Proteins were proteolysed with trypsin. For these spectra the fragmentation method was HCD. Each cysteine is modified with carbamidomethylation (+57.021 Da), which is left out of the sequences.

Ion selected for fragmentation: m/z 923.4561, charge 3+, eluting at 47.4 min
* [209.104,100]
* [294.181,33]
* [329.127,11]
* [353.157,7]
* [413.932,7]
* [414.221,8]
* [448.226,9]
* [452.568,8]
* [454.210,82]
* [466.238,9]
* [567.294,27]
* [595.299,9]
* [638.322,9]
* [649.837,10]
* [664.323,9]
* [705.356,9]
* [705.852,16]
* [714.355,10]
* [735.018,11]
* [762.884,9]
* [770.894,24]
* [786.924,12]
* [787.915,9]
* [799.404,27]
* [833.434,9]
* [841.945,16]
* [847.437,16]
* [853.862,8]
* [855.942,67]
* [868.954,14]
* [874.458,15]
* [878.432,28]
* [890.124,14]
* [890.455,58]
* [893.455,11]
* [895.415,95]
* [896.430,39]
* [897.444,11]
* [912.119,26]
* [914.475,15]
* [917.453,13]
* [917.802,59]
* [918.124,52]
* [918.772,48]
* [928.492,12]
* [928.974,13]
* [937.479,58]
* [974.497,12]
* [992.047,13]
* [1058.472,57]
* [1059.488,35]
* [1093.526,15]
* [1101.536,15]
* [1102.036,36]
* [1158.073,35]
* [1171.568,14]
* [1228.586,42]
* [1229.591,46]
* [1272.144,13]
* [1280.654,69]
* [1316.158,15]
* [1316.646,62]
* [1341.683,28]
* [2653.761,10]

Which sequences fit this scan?
HAGSLTNHRQSHTLGIYPCAICFK (high, 99%)

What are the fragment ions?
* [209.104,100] [b2]
* [294.181,33] [y2]
* [329.127,11] [internal PCA]
* [353.157,7] [b4]
* [413.932,7] [unassigned]
* [414.221,8] [unassigned]
* [448.226,9] [b5-H2O]
* [452.568,8] [unassigned]
* [454.210,82] [y3]
* [466.238,9] [b5]
* [567.294,27] [b6]
* [595.299,9] [b11 2+]
* [638.322,9] [y5]
* [649.837,10] [unassigned]
* [664.323,9] [unassigned]
* [705.356,9] [b13-H2O 2+]
* [705.852,16] [b13-H2O 2+ iso1]
* [714.355,10] [b13 2+]
* [735.018,11] [unassigned]
* [762.884,9] [unassigned]
* [770.894,24] [b14 2+]
* [786.924,12] [unassigned]
* [787.915,9] [unassigned]
* [799.404,27] [b15 2+]
* [833.434,9] [unassigned]
* [841.945,16] [unassigned]
* [847.437,16] [b16-NH3 2+]
* [853.862,8] [unassigned]
* [855.942,67] [b16 2+]
* [868.954,14] [unassigned]
* [874.458,15] [unassigned]
* [878.432,28] [unassigned]
* [890.124,14] [unassigned]
* [890.455,58] [unassigned]
* [893.455,11] [unassigned]
* [895.415,95] [y7]
* [896.430,39] [unassigned]
* [897.444,11] [unassigned]
* [912.119,26] [unassigned]
* [914.475,15] [unassigned]
* [917.453,13] [p-H2O 3+]
* [917.802,59] [unassigned]
* [918.124,52] [unassigned]
* [918.772,48] [unassigned]
* [928.492,12] [unassigned]
* [928.974,13] [b17-NH3 2+]
* [937.479,58] [b17 2+]
* [974.497,12] [b9]
* [992.047,13] [unassigned]
* [1058.472,57] [y8]
* [1059.488,35] [unassigned]
* [1093.526,15] [unassigned]
* [1101.536,15] [b20 2+]
* [1102.036,36] [b20 2+ iso1]
* [1158.073,35] [b21 2+]
* [1171.568,14] [y9]
* [1228.586,42] [y10]
* [1229.591,46] [b22-NH3 2+]
* [1272.144,13] [unassigned]
* [1280.654,69] [y22 2+]
* [1316.158,15] [y23 2+]
* [1316.646,62] [unassigned]
* [1341.683,28] [y11]
* [2653.761,10] [unassigned]

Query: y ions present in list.
y2, y3, y5, y7, y8, y9, y10, y11, y22 and y23.

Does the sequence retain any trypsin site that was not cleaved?
1: after R9.

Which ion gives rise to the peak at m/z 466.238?
The ion observed at m/z 466.238 is b5. It represents the first 5 residues (HAGSL), charge 1+.